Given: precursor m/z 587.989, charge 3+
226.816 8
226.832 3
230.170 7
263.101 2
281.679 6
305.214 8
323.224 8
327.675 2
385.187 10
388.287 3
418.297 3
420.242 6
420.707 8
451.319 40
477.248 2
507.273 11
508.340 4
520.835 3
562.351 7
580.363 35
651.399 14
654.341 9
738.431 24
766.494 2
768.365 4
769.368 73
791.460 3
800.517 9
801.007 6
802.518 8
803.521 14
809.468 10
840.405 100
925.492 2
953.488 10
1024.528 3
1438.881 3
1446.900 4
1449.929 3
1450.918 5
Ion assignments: int. FD = 263.101, y_2-H2O++ = 281.679, whole tag = 305.214, b_1 = 420.242, y_1 = 451.319, b_2 = 507.273, y_2-H2O = 562.351, y_2 = 580.363, y_3 = 651.399, b_3 = 654.341, y_4 = 738.431, b_4 = 769.368, y_5-H2O = 791.460, y_5 = 809.468, b_5 = 840.405, a_6 = 925.492, b_6 = 953.488, b_7 = 1024.528
Proposed peptide: [+304.2071]-DSFDALASAEK[+304.2071]
How sure: confident
Calculated monoisotopic mass: 1760.9442 Da; Bond coverage: 10 of 10; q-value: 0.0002

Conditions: Protease: trypsin. Instrument of acquisition: Orbitrap Fusion Lumos.